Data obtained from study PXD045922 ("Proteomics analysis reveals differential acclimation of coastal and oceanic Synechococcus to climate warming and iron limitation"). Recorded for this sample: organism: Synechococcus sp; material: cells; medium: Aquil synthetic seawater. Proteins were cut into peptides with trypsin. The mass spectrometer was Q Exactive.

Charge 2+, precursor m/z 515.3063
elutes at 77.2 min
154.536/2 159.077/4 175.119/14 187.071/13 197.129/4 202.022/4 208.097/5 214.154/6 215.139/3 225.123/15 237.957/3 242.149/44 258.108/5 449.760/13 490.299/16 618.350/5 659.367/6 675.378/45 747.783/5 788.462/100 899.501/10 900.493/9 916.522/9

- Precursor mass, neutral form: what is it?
  The value is 1028.598 Da, the product of (m/z − 1.00728) and 2.

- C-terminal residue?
  Arginine (R)

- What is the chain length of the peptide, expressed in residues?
  The peptide has 9 residues.

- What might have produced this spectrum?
    LQLGQTLTR	99%

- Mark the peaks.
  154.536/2 [n/a] 159.077/4 [n/a] 175.119/14 [y1] 187.071/13 [n/a] 197.129/4 [int. TL-H2O] 202.022/4 [n/a] 208.097/5 [n/a] 214.154/6 [a2] 215.139/3 [int. TL] 225.123/15 [b2-NH3] 237.957/3 [n/a] 242.149/44 [b2] 258.108/5 [n/a] 449.760/13 [y8-H2O 2+] 490.299/16 [y4] 618.350/5 [n/a] 659.367/6 [n/a] 675.378/45 [y6] 747.783/5 [n/a] 788.462/100 [y7] 899.501/10 [y8-NH3] 900.493/9 [n/a] 916.522/9 [y8]